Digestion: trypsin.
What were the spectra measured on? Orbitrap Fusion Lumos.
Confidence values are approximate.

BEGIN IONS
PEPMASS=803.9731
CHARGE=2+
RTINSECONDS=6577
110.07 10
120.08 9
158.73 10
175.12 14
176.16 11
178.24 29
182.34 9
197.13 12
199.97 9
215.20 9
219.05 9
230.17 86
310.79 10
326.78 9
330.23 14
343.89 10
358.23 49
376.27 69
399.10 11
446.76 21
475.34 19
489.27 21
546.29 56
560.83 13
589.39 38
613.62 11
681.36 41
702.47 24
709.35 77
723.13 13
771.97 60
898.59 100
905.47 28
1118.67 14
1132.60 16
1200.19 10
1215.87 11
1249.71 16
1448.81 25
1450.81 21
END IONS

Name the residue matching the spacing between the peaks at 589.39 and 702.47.
Observed 113.08, residue mass 113.08, matched to leucine or isoleucine (L/I).

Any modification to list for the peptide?
Yes, it bears a TMT 6/10/11-plex tag on the N-terminus and a TMT 6/10/11-plex tag on K10.

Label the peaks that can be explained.
y_1 +K[TMT6plex] 376.27 | y_2 +V 475.34 | y_3 +N 589.39 | y_4 +L 702.47 | y_6 +PV 898.59 | y_8 +GY 1118.67 | y_9 +M 1249.71 | b_1 +[TMT6plex]-Q 358.23 | b_2 +M 489.27 | b_3 +G 546.29 | b_4 +Y 709.35 | b_6 +PV 905.47 | b_8 +LN 1132.60 | a_1 330.23 | a_4 681.36 | int(PV) 197.13 | whole tag 230.17

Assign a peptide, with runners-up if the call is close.
[TMT6plex]-QMGYPVLNVK[TMT6plex]
Estimated probability: 99%
Close rivals: n/a

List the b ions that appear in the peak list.
b1, b2, b3, b4, b6 and b8.

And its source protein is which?
Aminopeptidase (ENPEP, A0ABI7YXB6), residues 536 to 545.